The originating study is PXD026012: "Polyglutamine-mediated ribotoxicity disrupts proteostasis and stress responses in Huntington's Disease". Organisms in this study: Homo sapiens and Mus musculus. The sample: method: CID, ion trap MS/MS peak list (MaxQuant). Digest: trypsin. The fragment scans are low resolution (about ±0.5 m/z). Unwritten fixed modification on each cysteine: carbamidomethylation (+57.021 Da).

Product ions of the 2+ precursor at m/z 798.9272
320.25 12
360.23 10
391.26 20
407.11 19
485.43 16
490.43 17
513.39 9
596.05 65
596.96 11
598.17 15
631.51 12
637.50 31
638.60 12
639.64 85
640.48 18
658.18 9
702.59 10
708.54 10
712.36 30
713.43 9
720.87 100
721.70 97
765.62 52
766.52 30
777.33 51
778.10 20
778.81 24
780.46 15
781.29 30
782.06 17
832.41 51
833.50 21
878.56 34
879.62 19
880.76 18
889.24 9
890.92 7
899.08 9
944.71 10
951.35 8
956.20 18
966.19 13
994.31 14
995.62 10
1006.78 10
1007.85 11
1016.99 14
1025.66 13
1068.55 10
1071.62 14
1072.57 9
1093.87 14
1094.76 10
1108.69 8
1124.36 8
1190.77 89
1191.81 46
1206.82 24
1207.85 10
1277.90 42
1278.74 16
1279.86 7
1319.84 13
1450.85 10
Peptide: (carb)-LYSPSQIGAFVLMK
Estimated probability: 80%
Observed mass: 1595.840 Da
Explained peaks:
y13^2	720.87
y11	1190.77
y12^2	639.64
y11^2	596.05
y7	765.62
b7	832.41
y11 iso1	1191.81
y12	1277.90
y8	878.56
y5	637.50
y7 iso1	766.52
b11	1206.82
b7 iso1	833.50
y3	391.26
y8 iso1	879.62
b3	407.11
y4	490.43
y12 iso1	1278.74
y10	1093.87
b12	1319.84
b2	320.25
y5 iso1	638.60
b6-NH3	702.59
y6	708.54
y9	1006.78
b11 iso1	1207.85
y10 iso1	1094.76
b13	1450.85